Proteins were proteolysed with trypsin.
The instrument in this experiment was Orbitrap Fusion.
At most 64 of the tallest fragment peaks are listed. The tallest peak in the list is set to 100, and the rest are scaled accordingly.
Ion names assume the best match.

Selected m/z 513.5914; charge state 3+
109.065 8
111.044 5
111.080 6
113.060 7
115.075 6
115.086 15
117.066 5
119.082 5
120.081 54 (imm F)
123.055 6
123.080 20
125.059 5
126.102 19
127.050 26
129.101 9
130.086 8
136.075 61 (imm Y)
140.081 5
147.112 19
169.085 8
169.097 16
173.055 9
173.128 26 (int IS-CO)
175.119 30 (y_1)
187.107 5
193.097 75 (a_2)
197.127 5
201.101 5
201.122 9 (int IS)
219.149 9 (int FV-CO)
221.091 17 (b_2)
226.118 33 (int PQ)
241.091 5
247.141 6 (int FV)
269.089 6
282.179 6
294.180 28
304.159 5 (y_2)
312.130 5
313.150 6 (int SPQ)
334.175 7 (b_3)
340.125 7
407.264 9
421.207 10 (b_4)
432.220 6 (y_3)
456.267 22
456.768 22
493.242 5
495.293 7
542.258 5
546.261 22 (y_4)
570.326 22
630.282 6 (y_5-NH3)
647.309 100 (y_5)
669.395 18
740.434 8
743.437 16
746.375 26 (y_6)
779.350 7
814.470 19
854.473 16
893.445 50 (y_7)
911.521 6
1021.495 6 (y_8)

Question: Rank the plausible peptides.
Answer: GYISPQFVTNQER - very high, 99%